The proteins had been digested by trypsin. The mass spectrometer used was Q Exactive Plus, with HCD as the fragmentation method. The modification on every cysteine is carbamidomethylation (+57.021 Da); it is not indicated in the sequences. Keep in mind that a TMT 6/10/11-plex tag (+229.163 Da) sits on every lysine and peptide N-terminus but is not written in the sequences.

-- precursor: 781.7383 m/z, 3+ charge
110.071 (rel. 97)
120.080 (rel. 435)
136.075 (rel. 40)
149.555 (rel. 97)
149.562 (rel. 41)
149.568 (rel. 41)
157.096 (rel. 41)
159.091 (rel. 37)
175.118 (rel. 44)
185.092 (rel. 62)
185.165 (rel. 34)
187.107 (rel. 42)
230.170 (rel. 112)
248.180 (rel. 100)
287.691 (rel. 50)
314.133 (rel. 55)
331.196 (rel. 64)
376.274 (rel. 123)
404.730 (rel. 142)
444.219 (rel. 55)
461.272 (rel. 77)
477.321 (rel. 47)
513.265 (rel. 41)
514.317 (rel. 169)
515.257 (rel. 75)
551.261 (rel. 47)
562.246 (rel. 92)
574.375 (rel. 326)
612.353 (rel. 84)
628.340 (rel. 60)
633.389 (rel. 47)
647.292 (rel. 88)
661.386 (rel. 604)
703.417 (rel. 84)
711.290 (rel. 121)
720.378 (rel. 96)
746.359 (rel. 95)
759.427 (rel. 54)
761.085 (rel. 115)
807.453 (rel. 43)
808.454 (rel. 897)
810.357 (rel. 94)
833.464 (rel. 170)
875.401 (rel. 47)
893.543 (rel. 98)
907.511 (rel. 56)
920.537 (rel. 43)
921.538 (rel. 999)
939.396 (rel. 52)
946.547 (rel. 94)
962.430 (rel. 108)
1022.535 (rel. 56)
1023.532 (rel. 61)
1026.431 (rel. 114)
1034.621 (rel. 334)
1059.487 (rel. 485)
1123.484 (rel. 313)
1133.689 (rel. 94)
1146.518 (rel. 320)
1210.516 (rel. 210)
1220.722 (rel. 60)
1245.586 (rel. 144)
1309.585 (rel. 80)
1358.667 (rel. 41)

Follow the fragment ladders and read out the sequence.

The precursor ion at m/z 781.7383 carries charge 3+, so its neutral mass is 2342.193 Da.

With water plus a proton (19.018) as the starting point, the y ladder from the C-terminus reads:
y1 175.118: +156.100 = R
y ion 551.261: +376.143 = a gap of unknown composition
y ion 711.290: +160.029 = C(+57.02)
y ion 810.357: +99.067 = V
y ion 939.396: +129.039 = E
y ion 1026.431: +87.035 = S
y ion 1123.484: +97.053 = P
y ion 1210.516: +87.032 = S
y ion 1309.585: +99.069 = V
Last y -> MH+ (whole peptide): 1033.62 = a gap of unknown composition

b-ion series, N-terminus onward, starting at 1.007 (a proton):
b ion 514.317: +513.310 = a gap that fits F + H, or Q + R, after taking off the terminal +229.16 (order open)
b ion 661.386: +147.069 = F
b ion 808.454: +147.068 = F
b ion 921.538: +113.084 = L/I
b ion 1034.621: +113.083 = L/I
b ion 1133.689: +99.068 = V
b ion 1220.722: +87.033 = S

Result: [gap 513.310]FFLLVSPSEVC[gap 376.143]R, incomplete where a mass is shown. Leu and Ile weigh the same, so both are written L.

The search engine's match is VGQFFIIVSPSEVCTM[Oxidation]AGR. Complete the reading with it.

The gap of 513.310 is [TMT6plex]-VGQ, calculated 513.311.
The gap of 376.143 is TM[Oxidation]AG, calculated 376.142.
Its calculated mass is 2342.197 Da, and the precursor gives 2342.193.

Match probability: 99%
Annotation: 921.538 (b6), 808.454 (b5), 661.386 (b4), 1059.487 (y10-64), 120.080 (F immonium), 1034.621 (b7), 1146.518 (y11-64), 1123.484 (y10), 1210.516 (y11), 514.317 (b3), 1245.586 (y12-64), 711.290 (y6), 1026.431 (y9), 230.170 (cleaved tag), 962.430 (y9-64), 893.543 (a6), 746.359 (y7-64), 1133.689 (b8), 810.357 (y7), 562.246 (y10^2+), 647.292 (y6-64), 1309.585 (y12), 185.092 (internal-SP), 1220.722 (b9), 314.133 (internal-PSE), 939.396 (y8), 551.261 (y5), 633.389 (a4), 875.401 (y8-64), 175.118 (y1), 187.107 (internal-VS), 1358.667 (y13-64), 157.096 (internal-SP-28)